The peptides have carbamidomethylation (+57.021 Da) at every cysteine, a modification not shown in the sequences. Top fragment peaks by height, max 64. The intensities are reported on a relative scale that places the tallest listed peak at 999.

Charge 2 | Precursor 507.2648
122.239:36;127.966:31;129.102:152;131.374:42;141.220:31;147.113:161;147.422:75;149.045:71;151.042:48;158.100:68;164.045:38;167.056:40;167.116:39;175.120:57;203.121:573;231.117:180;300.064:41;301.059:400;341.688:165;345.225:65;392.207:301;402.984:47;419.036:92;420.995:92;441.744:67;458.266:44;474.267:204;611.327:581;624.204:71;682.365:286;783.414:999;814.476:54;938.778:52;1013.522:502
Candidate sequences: {"MVTAHELGR": "secure"}
Modifications: none
Elemental formula: C42H72N14O13S
Theoretical neutral mass: 1012.5124 Da
Mass error: +2.6 ppm
Bond coverage: 7 of 8
Measured neutral mass: 1012.515 Da
Specificity: one end was not made by the enzyme
Residues the ladder does not order: L7-G8
Fragment matches: 175.120 = y1+; 345.225 = y3+; 474.267 = y4+; 611.327 = y5+; 682.365 = y6+; 341.688 = y6++; 783.414 = y7+; 392.207 = y7++; 441.744 = y8++; 231.117 = b2+; 203.121 = a2+; 1013.522 = p+

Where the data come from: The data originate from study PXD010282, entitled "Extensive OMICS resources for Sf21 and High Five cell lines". Species listed for the study: Spodoptera frugiperda and Trichoplusia ni. Recorded for this sample: strain: High Five; material: cells; extract: tryptic peptides, high pH reversed-phase prefractionated; method: MaxQuant Andromeda peak list, HCD FTMS. Proteolytic enzyme: trypsin. Multiply charged fragments may be listed at their singly charged m/z, since the data were charge-deconvoluted.